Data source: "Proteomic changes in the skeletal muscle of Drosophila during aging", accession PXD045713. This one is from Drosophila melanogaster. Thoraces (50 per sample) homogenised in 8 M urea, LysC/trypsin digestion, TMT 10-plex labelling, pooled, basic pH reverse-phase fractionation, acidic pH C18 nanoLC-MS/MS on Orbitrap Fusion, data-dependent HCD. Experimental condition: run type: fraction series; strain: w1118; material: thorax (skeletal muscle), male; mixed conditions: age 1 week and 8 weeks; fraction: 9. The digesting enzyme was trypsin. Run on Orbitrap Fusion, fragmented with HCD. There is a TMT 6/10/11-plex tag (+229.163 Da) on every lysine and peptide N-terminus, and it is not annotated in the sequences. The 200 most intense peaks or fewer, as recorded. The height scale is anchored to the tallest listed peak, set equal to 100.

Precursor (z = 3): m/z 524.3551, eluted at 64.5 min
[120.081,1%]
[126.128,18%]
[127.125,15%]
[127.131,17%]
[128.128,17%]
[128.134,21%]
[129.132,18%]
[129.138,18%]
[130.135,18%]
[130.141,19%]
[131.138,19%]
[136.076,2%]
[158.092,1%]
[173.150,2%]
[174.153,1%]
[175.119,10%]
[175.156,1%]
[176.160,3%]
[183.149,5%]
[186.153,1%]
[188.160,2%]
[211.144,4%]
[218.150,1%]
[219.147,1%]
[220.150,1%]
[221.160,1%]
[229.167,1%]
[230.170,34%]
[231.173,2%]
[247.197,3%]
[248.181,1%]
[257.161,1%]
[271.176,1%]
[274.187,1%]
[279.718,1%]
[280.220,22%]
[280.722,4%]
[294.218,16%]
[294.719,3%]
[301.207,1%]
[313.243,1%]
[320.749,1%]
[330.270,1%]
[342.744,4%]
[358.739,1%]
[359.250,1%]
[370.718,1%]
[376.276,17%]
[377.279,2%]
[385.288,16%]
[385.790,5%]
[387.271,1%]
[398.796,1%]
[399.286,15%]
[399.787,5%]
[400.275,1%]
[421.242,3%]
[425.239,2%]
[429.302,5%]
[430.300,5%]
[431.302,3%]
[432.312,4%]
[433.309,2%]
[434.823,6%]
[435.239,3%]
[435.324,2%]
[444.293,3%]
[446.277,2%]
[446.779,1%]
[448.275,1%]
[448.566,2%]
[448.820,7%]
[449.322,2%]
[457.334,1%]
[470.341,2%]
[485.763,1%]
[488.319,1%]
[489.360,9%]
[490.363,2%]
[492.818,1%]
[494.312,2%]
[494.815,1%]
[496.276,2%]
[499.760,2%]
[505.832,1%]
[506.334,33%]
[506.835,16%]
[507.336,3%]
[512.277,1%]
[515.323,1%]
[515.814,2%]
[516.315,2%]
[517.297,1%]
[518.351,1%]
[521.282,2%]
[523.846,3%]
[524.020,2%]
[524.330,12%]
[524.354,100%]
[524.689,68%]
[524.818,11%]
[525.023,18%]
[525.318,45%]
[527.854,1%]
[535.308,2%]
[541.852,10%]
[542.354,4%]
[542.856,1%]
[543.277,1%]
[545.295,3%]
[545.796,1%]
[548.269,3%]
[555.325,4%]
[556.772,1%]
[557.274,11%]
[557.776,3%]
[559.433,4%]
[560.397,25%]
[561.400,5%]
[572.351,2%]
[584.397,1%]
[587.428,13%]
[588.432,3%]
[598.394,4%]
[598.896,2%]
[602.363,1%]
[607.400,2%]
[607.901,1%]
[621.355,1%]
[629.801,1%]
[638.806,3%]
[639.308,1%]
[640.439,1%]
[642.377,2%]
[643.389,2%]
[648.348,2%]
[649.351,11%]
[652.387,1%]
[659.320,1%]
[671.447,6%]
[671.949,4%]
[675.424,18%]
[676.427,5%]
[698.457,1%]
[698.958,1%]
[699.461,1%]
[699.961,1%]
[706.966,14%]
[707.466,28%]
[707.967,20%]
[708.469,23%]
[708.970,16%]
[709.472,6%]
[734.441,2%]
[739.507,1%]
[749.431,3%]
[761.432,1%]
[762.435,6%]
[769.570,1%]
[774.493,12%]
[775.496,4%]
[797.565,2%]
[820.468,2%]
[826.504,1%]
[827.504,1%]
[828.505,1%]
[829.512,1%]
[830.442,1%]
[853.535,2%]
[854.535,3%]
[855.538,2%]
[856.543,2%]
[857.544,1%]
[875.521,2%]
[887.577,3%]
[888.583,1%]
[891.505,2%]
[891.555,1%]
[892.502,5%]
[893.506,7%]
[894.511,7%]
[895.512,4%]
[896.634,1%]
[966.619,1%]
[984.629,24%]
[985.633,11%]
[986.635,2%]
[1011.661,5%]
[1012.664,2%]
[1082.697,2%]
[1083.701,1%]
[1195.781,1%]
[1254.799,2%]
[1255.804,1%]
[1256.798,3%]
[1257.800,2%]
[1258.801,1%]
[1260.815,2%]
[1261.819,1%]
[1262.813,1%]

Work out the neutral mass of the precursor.
M = (m/z − 1.00728) × 3 = 1570.043 Da.

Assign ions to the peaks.
tag reporter 126.128; tag reporter 127.125; tag reporter 127.131; tag reporter 128.128; tag reporter 128.134; tag reporter 129.132; tag reporter 129.138; tag reporter 130.135; tag reporter 130.141; tag reporter 131.138; internal PI-CO 183.149; internal PI 211.144; cleaved tag 230.170; cleaved tag iso1 231.173; b1²⁺ 294.218; b1²⁺ iso1 294.719; b2²⁺ 342.744; y1-NH3 359.250; y1 376.276; y1 iso1 377.279; b3²⁺ 399.286; b3²⁺ iso1 399.787; internal PIVD 425.239; y6²⁺ 444.293; b4²⁺ 448.820; b4²⁺ iso1 449.322; y2 489.360; y2 iso1 490.363; y7²⁺ 492.818; internal PIVDA 496.276; b5²⁺ 506.334; b5²⁺ iso1 506.835; b5²⁺ iso2 507.336; prec-H2O³⁺ 518.351; prec³⁺ 524.354; prec³⁺ iso1 524.689; prec³⁺ iso2 525.023; b6²⁺ 541.852; b6²⁺ iso1 542.354; b6²⁺ iso2 542.856; a1 559.433; y3 560.397; y3 iso1 561.400; b1 587.428; b1 iso1 588.432; b7²⁺ 598.394; b7²⁺ iso1 598.896; y4 675.424; y4 iso1 676.427; a3 769.570; y5 774.493; y5 iso1 775.496; b3 797.565; y6 887.577; y6 iso1 888.583; b4 896.634; y7-H2O 966.619; y7 984.629; y7 iso1 985.633; y7 iso2 986.635; b5 1011.661; b5 iso1 1012.664; b6 1082.697; b6 iso1 1083.701; b7 1195.781

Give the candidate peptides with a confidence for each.
KPIVDALK
Chance of being right: 0.99

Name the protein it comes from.
Reticulon-like protein (Rtnl1, E1JHT6), residues 247 to 254 (shared; other genes: 1).